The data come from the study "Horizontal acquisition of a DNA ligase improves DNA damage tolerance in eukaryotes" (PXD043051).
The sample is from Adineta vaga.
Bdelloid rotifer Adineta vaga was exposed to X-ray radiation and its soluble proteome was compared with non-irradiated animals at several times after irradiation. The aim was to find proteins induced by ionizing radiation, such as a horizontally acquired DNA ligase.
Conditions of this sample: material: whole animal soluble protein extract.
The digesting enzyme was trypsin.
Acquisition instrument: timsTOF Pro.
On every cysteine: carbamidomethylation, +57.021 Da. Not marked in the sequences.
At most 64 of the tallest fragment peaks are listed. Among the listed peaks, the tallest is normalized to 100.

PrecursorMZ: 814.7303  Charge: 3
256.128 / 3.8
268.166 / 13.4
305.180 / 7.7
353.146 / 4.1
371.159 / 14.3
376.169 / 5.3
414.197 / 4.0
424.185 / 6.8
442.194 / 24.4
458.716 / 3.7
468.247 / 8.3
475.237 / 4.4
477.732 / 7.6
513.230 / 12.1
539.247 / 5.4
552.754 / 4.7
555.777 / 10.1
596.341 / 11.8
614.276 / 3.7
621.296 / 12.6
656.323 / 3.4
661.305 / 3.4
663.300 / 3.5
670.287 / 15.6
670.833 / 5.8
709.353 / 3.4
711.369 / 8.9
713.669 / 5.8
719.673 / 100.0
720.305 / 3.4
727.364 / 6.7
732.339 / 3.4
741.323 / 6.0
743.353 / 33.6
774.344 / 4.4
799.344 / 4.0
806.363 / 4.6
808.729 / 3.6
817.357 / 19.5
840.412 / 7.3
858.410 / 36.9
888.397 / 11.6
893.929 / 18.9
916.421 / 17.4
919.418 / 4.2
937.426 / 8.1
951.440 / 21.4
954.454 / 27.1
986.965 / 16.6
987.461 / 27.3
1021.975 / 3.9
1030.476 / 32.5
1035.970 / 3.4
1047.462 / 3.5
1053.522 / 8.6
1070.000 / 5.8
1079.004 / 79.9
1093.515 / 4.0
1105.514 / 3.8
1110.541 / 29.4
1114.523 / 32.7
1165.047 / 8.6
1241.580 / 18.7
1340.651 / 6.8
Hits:
1. ITAPSADAPMFVMGVNEDKYTGK - 99%
Modifications: none; Theoretical neutral mass: 2441.1607 Da; Error: +3.4 ppm; Bonds covered: 18 of 22; Cleavage: one end was not made by the enzyme; Residues the ladder does not order: P9-F11, T21-K23
Fragment ions: 256.13 -> int(APS), 268.17 -> b3-H2O, 305.18 -> y3, 371.16 -> int(PSAD), 376.17 -> int(PMF), 442.19 -> int(PSADA), 468.25 -> y4, 475.24 -> int(PMFV), 477.73 -> y8(2+), 539.25 -> int(PSADAP), 555.78 -> y10(2+), 596.34 -> y5, 621.30 -> y11(2+), 656.32 -> b7, 663.30 -> int(PMFVMG), 670.83 -> y12(2+), 709.35 -> b8-H2O, 711.37 -> y6, 719.67 -> y20(3+), 727.36 -> b8, 743.35 -> y21(3+), 808.73 -> p-H2O(3+), 840.41 -> y7, 858.41 -> y15(2+), 893.93 -> y16(2+), 937.43 -> y8-NH3, 951.44 -> y17(2+), 954.45 -> y8, 986.97 -> y18(2+), 987.46 -> y18(2+) 13C, 1021.98 -> y19-NH3(2+), 1030.48 -> y19(2+), 1053.52 -> y9, 1070.00 -> y20-H2O(2+), 1079.00 -> y20(2+), 1093.52 -> y10-NH3, 1105.51 -> y21-H2O(2+), 1110.54 -> y10, 1114.52 -> y21(2+), 1165.05 -> y22(2+), 1241.58 -> y11, 1340.65 -> y12